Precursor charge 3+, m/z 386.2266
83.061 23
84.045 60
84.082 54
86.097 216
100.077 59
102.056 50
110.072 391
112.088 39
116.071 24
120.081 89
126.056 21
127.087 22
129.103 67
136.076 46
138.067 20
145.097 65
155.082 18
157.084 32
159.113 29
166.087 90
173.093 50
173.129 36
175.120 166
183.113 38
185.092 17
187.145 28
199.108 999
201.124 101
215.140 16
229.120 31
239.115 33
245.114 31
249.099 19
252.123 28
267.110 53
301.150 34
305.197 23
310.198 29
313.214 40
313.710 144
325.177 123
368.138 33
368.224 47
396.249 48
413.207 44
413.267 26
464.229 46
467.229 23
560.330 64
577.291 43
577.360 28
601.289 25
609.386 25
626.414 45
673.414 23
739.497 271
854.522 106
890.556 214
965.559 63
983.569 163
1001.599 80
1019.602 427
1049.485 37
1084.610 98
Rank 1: HEVTIFVRR - 98%
Modifications: none
Monoisotopic mass: 1155.6513 Da
Precursor error: +5.8 ppm
Share of listed intensity explained: 38%
Bond coverage: 6 of 8
Protein: ATP-citrate synthase (ACLY, P53396)
Protein's organism: Homo sapiens
Measured neutral mass: 1155.658 Da
Stretches of unproven order: F6-R8
What each peak is:
1019.602,y(8)
110.072,immonium H
86.097,immonium L/I
890.556,y(7)
175.120,y(1)
120.081,immonium F
1001.599,y(8)-H2O
560.330,y(4)-NH3
84.045,immonium E-H2O
267.110,b(2)
102.056,immonium E
396.249,y(6)++
112.088,immonium R-NH3
239.115,a(2)
577.360,y(4)
413.267,y(3)-NH3
673.414,y(5)-NH3
467.229,b(4)
249.099,b(2)-H2O

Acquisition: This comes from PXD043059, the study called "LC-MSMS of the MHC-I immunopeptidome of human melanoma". Source organism: Homo sapiens. Experimental condition: extract: MHC class I immunoprecipitated peptides. No digest: the peptides were measured without adding a protease. For these measurements the instrument was orbitrap.